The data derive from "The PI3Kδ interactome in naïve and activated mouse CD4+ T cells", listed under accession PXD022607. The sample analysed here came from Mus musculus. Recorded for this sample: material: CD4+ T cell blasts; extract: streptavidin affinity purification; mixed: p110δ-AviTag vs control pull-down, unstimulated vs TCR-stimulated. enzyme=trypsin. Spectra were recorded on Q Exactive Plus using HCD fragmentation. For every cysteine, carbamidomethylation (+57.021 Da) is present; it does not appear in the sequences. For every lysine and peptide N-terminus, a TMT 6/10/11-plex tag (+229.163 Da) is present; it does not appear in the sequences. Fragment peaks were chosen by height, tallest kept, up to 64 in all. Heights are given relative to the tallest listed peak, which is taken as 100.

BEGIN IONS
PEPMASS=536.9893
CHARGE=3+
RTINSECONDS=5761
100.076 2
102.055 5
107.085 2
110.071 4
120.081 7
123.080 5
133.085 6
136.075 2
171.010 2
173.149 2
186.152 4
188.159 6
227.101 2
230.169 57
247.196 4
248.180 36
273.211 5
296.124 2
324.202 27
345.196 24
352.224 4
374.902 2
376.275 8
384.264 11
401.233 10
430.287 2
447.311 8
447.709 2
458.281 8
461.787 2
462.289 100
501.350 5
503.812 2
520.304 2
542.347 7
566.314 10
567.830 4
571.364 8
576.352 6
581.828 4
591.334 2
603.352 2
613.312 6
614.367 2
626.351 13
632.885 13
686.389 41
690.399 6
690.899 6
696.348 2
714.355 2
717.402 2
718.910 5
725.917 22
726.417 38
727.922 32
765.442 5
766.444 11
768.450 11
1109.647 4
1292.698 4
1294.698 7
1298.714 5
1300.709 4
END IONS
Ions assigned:
376.275: y1 +K
447.311: y2 +A
462.289: y6++
632.885: y9++ +LLD
345.196: b1 +D
458.281: b2 +L
571.364: b3 +L
686.389: b4 +D
567.830: y8-NH3++
430.287: a2
230.169: whole tag
Candidate sequences:
* DLLDLLVEAK and a sodium ion in place of a proton (+21.982 Da), position not fixed by the fragments - 90%
Neutral mass: 1607.946 Da